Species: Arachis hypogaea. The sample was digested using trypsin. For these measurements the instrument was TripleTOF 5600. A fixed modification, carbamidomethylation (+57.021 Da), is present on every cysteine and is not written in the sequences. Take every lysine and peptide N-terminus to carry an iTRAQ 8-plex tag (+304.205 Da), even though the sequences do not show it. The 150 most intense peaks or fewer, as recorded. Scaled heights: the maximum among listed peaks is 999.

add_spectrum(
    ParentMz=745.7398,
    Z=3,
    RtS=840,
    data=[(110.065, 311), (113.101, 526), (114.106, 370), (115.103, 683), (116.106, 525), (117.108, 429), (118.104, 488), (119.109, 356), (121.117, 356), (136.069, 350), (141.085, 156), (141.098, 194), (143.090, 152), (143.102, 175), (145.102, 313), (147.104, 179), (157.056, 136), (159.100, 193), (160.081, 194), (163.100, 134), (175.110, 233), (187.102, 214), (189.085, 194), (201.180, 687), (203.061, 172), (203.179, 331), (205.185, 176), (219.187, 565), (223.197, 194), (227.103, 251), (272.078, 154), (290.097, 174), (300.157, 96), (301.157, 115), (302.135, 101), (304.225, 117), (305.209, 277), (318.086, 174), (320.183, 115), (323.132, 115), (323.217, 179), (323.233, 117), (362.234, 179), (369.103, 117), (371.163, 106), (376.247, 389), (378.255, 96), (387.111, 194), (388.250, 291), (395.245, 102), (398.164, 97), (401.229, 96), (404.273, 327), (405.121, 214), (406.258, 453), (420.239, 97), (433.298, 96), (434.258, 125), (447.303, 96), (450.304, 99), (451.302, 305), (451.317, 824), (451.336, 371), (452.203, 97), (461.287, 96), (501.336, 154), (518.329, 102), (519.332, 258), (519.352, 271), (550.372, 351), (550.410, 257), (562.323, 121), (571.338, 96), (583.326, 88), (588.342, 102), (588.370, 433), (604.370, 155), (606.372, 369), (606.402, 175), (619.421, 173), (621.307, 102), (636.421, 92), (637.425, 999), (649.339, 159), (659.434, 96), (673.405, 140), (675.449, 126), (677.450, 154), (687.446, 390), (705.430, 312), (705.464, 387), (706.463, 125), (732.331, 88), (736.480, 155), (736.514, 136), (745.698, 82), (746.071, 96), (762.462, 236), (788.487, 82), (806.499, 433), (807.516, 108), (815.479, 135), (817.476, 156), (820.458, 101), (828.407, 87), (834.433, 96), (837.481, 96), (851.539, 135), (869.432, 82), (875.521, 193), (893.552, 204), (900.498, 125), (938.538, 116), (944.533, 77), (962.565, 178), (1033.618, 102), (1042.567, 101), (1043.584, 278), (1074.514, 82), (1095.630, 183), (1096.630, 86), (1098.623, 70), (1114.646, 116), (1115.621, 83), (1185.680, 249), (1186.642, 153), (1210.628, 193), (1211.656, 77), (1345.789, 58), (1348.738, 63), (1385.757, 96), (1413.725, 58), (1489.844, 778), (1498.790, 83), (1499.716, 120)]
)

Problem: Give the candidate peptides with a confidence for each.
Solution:
* TLSVTSSDDSSDVSVK (0.99)

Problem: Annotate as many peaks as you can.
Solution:
mz,ion
637.425,y3
451.317,y1
115.103,tag reporter
116.106,tag reporter
118.104,tag reporter
406.258,b1
588.370,b3-18
806.499,b5
117.108,tag reporter
687.446,b4-18
114.106,tag reporter
606.372,b3
119.109,tag reporter
121.117,tag reporter
519.352,b2
875.521,b6-18
1210.628,b9
962.565,b7-18
290.097,int SSD
619.421,y3-18
736.480,y4
501.336,b2-18
1499.716,b12
938.538,y6
302.135,int SDV
788.487,b5-18

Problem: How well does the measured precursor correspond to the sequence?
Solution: Against the calculated m/z of 745.7319, the error is +10.6 ppm.

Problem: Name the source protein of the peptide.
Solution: Uncharacterized protein (Ahy_B04g071553, A0A444ZL02), residues 58 to 73; number of other genes with the same peptide: 1.

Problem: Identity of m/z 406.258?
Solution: mz=406.258; ion=b1; description=the first residue (T), charge 1+